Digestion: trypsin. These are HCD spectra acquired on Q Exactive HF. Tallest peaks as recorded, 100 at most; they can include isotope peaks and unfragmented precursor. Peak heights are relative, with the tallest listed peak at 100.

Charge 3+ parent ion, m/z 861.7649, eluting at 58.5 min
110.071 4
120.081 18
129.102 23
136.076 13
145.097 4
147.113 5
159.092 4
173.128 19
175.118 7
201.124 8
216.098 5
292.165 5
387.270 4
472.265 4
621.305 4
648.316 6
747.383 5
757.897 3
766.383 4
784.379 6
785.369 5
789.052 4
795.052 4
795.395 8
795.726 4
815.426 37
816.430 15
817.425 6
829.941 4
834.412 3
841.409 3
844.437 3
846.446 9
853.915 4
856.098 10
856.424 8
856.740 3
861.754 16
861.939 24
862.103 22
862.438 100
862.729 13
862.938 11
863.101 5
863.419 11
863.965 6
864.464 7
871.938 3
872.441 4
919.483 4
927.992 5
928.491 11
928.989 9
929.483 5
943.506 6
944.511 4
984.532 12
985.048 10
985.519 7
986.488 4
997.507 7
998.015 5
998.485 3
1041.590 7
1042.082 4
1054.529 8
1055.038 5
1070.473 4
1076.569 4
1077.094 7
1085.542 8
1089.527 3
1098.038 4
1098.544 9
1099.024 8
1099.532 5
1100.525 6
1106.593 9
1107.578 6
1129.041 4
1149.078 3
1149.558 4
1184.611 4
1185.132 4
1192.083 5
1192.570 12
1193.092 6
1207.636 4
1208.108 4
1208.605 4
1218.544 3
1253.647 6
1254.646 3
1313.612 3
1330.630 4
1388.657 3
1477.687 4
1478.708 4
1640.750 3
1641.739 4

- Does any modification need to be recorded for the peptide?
  No modifications to list.

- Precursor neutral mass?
  2582.273 Da, from (m/z − 1.00728) × 3.

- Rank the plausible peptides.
  SLSTSDHLNDFLFYKPSEDVLR
Confidence: very strong

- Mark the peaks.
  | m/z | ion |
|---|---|
| 110.071 | imm(H) |
| 120.081 | imm(F) |
| 136.076 | imm(Y) |
| 173.128 | a2 |
| 175.118 | y1 |
| 201.124 | b2 |
| 292.165 | YK internal |
| 387.270 | y3 |
| 472.265 | y8++ |
| 795.052 | y20+++ |
| 815.426 | y7 |
| 816.430 | y7 isotope |
| 841.409 | b8 |
| 856.098 | p-NH3+++ |
| 863.419 | y14-NH3++ |
| 871.938 | y14++ |
| 872.441 | y14++ isotope |
| 919.483 | y15-H2O++ |
| 928.491 | y15++ |
| 928.989 | y15++ isotope |
| 929.483 | y15++ 2nd isotope |
| 943.506 | y8 |
| 944.511 | y8 isotope |
| 1054.529 | y17++ |
| 1055.038 | y17++ isotope |
| 1070.473 | b10 |
| 1089.527 | y18-NH3++ |
| 1098.038 | y18++ |
| 1098.544 | y18++ isotope |
| 1099.024 | b19++ |
| 1099.532 | b19++ isotope |
| 1106.593 | y9 |
| 1192.083 | y20++ |
| 1253.647 | y10 |
| 1254.646 | y10 isotope |
| 1313.612 | b12-NH3 |
| 1330.630 | b12 |
| 1477.687 | b13 |
| 1640.750 | b14 |
| 1641.739 | b14 isotope |